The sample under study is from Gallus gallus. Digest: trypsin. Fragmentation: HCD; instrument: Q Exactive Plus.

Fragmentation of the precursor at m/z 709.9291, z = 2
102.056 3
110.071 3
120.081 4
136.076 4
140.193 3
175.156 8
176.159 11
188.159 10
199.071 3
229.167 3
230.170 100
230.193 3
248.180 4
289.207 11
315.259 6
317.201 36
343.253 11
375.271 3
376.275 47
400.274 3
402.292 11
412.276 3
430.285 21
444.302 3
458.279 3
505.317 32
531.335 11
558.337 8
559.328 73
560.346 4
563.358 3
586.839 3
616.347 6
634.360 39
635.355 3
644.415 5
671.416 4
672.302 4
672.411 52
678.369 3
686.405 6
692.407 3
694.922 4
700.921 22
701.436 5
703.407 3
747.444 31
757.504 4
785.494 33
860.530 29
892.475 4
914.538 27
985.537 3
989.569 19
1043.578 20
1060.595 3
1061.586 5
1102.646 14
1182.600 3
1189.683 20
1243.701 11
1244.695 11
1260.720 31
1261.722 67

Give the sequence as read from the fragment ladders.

The precursor m/z of 709.9291 at charge 2+ translates to a neutral mass of 1417.844 Da.

y series, reading in from the C-terminus, initial value water plus a proton (19.018):
y1 376.275: +357.257 = K(+229.16)
y2 505.317: +129.042 = E
y3 634.360: +129.043 = E
y4 747.444: +113.084 = L/I
y5 860.530: +113.086 = L/I
y6 989.569: +129.039 = E
y7 1102.646: +113.077 = L/I
From the last y ion up to MH+: 316.20 = S with the terminal +229.16

We read the b series from the N-terminus, starting from a proton (1.007):
b1 317.201: +316.194 = S with the terminal +229.16
b2 430.285: +113.084 = L/I
b3 559.328: +129.043 = E
b4 672.411: +113.083 = L/I
b5 785.494: +113.083 = L/I
b6 914.538: +129.044 = E
b7 1043.578: +129.040 = E
Difference between MH+ less water and the last b ion: 357.26 = K(+229.16)

The peptide that matches is (tmt)-SLELIEEK(tmt), with a calculated mass of 1417.843 Da. The masses do not tell L from I, so that choice is not read from the ladders.

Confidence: 0.99
Ion assignments: 376.275 [y1], 505.317 [y2], 634.360 [y3], 747.444 [y4], 860.530 [y5], 989.569 [y6], 1102.646 [y7], 317.201 [b1], 430.285 [b2], 559.328 [b3], 672.411 [b4], 785.494 [b5], 914.538 [b6], 1043.578 [b7], 616.347 [y3-H2O], 412.276 [b2-H2O], 289.207 [a1], 402.292 [a2], 531.335 [a3], 644.415 [a4], 757.504 [a5], 700.921 [precursor-H2O^2], 102.056 [imm E], 230.170 [cleaved tag]